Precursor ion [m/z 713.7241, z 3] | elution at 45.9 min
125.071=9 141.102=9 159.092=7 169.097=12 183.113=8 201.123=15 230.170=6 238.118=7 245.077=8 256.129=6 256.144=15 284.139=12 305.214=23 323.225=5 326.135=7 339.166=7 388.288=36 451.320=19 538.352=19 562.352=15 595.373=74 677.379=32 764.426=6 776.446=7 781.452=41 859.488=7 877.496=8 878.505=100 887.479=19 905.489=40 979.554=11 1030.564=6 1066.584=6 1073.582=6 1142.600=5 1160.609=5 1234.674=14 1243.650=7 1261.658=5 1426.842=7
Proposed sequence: EVDEK(+304.21)PASTPWGSK(+304.21)
How sure: 0.98
Elemental formula: C83[13C]14H153N19[15N]4O30 | Explained intensity: 86% | Cleavages seen: 8 of 13 | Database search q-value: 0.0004 | From protein: Actin-related protein 2/3 complex subunit 1A (Arpc1a, Q99PD4) | Protein's organism: Rattus norvegicus | Precursor neutral mass: 2138.150 Da | Residues whose order the peaks leave open: E1-K5, P6-A7
Identified fragments:
125.071=9[?] 141.102=9[int(PA-CO)] 159.092=7[immonium W] 169.097=12[int(PA)] 183.113=8[?] 201.123=15[a2+] 230.170=6[?] 238.118=7[int(PAS-H2O)] 245.077=8[int(DE)] 256.129=6[int(PAS)] 256.144=15[int(PW-CO)] 284.139=12[int(PW)] 305.214=23[intact tag] 323.225=5[?] 326.135=7[b3-H2O+] 339.166=7[?] 388.288=36[?] 451.320=19[y1+] 538.352=19[y2+] 562.352=15[int(EK(+304.21))] 595.373=74[y3+] 677.379=32[int(DEK(+304.21))] 764.426=6[y4-NH3+] 776.446=7[int(VDEK(+304.21))] 781.452=41[y4+] 859.488=7[?] 877.496=8[a5+] 878.505=100[y5+] 887.479=19[b5-H2O+] 905.489=40[b5+] 979.554=11[y6+] 1030.564=6[?] 1066.584=6[y7+] 1073.582=6[b7+] 1142.600=5[b8-H2O+] 1160.609=5[b8+] 1234.674=14[y9+] 1243.650=7[b9-H2O+] 1261.658=5[b9+] 1426.842=7[?]

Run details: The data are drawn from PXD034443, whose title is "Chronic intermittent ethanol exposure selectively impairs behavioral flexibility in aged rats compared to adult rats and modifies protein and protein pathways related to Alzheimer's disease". The sample is from Rattus norvegicus. Recorded for this sample: material: hippocampus; time: young adult (8 weeks old at start); tmt mix: ethanol gavage and water gavage rats; fraction: 23. The protease used was trypsin. Recorded on Q Exactive HF.